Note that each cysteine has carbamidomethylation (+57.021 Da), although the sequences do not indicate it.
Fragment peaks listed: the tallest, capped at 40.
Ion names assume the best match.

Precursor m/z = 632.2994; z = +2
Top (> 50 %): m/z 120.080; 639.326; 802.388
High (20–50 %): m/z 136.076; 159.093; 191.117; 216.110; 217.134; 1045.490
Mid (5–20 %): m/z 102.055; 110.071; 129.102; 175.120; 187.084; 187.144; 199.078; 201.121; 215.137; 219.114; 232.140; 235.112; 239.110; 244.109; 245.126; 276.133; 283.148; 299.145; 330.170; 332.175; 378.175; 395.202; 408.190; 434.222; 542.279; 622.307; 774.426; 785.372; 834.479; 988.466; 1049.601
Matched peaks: 120.080 -> F immonium, 136.076 -> Y immonium, 159.093 -> W immonium, 175.120 -> y1, 191.117 -> a2, 219.114 -> b2, 232.140 -> y2, 244.109 -> int(GW), 276.133 -> b3, 378.175 -> y3-NH3, 395.202 -> y3, 408.190 -> int(YPF), 542.279 -> y4, 622.307 -> y5-NH3, 639.326 -> y5, 785.372 -> y6-NH3, 802.388 -> y6, 988.466 -> y7, 1045.490 -> y8
Best hit: AFGWYPFYGR (99%)
Matched intensity: 67%
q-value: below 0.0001
Order not fixed by the main ion series: A1-F2

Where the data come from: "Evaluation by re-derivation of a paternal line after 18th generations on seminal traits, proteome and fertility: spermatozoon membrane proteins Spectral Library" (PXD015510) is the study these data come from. The material is from Oryctolagus cuniculus cuniculus. The study asks whether 18 generations of selection for daily growth in a paternal rabbit line changed seminal traits, seminal plasma and sperm proteome, and fertility, comparing two groups re-derived from vitrified embryos. This dataset is the spectral library for spermatozoon membrane proteins, built from a pool of all membrane samples. Sample details: strain: paternal line R; material: spermatozoa. Digestion protease: trypsin. The instrument used was TripleTOF 5600.